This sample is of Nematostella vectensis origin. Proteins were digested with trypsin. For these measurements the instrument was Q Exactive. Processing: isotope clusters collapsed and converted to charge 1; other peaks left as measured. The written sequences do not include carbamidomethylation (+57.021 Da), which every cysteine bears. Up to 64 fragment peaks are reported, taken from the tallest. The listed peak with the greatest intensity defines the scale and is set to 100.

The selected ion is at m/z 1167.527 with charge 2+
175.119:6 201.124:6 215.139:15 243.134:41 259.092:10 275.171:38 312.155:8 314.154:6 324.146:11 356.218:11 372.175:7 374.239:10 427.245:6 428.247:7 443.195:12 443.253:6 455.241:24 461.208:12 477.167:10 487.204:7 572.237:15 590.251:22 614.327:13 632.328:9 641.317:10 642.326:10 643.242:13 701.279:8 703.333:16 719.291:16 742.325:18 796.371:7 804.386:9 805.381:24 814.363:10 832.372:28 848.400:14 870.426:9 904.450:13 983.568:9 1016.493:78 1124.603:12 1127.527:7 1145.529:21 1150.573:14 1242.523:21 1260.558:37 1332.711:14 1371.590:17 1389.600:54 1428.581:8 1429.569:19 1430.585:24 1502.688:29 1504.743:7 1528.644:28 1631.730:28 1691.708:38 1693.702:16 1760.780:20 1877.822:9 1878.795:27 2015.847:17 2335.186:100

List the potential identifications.
1) LEISMEEIEDEPASEEEVKQ 99%

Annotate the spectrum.
201.124 is int. IS | 215.139 is a2 | 243.134 is b2 | 259.092 is int. EE | 275.171 is y2 | 356.218 is b3 | 372.175 is int. EEI | 374.239 is y3 | 443.253 is b4 | 461.208 is int. EISM | 477.167 is int. SMEE | 487.204 is int. EIED | 632.328 is y5 | 703.333 is b6 | 804.386 is a7 | 814.363 is b7-H2O | 832.372 is b7 | 848.400 is y7 | 1016.493 is y9 | 1127.527 is y10-H2O | 1145.529 is y10 | 1260.558 is y11 | 1371.590 is y12-H2O | 1389.600 is y12 | 1502.688 is y13 | 1631.730 is y14 | 1760.780 is y15

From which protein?
Perilipin (NEMVEDRAFT_v1g237612, A7SZB9), residues 350 to 369.